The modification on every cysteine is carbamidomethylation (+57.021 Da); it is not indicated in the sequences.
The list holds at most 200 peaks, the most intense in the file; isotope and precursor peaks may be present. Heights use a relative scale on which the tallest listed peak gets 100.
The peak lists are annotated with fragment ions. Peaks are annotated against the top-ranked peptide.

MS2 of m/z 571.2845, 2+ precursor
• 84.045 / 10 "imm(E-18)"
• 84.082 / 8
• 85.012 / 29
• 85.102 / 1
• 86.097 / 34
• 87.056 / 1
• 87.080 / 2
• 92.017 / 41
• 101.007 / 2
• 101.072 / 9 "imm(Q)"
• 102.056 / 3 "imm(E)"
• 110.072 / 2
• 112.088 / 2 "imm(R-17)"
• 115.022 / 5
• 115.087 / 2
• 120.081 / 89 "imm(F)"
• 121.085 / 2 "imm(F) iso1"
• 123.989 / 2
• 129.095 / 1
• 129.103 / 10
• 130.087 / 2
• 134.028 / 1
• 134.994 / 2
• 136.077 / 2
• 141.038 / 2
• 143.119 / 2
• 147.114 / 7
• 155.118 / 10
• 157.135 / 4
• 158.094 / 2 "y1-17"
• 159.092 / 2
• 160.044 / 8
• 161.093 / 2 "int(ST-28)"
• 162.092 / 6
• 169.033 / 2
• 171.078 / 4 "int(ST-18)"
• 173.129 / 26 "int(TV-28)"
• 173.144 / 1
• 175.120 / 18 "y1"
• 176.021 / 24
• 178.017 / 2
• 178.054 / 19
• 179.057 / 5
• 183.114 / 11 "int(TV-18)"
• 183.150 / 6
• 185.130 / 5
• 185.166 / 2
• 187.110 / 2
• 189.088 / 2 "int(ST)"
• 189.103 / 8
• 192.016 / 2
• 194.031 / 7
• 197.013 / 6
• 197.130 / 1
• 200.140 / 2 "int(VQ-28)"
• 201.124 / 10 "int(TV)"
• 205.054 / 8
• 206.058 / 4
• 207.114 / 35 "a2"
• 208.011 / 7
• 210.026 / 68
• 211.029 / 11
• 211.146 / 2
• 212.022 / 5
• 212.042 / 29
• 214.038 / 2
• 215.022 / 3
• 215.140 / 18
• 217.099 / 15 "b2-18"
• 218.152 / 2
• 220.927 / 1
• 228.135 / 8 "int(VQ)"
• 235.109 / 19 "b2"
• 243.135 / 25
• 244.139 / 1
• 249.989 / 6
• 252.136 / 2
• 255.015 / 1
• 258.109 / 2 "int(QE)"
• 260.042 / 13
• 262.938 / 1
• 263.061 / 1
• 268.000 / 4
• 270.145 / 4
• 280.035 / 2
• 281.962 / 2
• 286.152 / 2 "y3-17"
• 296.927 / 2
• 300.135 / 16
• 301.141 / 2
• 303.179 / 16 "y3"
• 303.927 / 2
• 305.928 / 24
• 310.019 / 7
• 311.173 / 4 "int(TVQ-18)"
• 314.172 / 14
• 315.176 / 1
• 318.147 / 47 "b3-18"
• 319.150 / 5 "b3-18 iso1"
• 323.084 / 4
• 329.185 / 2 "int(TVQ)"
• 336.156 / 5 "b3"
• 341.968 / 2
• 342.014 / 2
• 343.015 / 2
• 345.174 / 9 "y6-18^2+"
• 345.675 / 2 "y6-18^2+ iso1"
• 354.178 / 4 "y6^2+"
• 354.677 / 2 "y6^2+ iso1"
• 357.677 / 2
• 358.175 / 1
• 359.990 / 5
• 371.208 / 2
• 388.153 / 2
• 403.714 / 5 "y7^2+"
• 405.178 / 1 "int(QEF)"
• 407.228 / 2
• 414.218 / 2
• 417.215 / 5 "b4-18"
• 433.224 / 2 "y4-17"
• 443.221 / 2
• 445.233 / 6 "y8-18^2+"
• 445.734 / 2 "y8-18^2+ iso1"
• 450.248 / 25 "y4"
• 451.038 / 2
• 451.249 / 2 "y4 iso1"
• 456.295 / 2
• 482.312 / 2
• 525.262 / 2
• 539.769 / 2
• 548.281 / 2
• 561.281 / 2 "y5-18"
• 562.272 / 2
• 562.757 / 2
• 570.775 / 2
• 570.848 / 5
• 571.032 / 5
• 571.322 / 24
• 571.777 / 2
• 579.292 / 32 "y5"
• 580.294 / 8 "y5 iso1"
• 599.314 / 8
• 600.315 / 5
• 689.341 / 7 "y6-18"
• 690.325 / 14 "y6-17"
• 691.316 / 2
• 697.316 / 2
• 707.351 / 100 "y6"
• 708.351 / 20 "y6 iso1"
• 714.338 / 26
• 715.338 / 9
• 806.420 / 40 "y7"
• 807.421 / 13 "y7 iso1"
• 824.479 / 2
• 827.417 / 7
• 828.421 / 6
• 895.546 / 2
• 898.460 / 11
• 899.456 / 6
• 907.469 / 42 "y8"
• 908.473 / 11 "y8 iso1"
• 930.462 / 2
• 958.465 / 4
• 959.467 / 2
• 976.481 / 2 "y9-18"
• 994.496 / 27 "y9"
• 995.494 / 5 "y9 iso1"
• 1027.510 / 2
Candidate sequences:
  FSTVQEFGAR (near certain)
Mods: none; Precursor error: -1.7 ppm; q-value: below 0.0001; Residues the ladder does not order: G8-A9

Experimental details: The enzyme used for digestion was trypsin. Recorded on Q Exactive.